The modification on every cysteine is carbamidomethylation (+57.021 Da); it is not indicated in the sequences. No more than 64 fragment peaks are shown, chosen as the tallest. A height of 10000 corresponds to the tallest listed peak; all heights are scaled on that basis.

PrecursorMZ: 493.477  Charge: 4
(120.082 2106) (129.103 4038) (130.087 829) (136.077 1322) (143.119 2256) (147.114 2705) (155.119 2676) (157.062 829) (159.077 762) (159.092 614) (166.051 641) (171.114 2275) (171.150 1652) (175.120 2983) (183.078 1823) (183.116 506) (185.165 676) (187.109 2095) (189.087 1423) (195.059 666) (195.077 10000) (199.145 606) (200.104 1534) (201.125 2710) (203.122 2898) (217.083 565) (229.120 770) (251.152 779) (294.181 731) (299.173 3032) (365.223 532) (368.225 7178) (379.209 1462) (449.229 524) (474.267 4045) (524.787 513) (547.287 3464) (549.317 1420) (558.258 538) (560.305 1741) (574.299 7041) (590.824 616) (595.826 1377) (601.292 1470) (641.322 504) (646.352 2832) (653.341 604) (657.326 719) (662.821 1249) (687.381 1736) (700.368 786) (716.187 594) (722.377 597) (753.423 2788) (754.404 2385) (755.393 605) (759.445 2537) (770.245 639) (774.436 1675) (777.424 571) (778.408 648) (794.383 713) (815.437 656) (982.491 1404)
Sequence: AQSDNMTDKWHVYM(ox)TK
Confidence: 0.90
Alternative assignments: none
Elemental formula: C84H127N23O28S2
Calculated monoisotopic mass: 1969.8662 Da
Matched intensity: 14%
Precursor neutral mass: 1969.879 Da
Peak annotations: y1-18 (129.103), y1-17 (130.087), Y immonium (136.077), y1 (147.114), W immonium (159.092), b2-17 (183.078), b2 (200.104), y4 (558.258), y5 (657.326), y10^2+ (662.821), y6 (794.383)

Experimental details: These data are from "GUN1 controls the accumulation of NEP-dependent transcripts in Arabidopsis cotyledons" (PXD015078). Source organism: Arabidopsis thaliana. Sample conditions: strain: Col-0; genotype: wild type; material: seedlings (cotyledons); treatment: lincomycin; time: 6 days after sowing; extract: soluble protein fraction. Cleaved with trypsin. Source instrument: Q Exactive.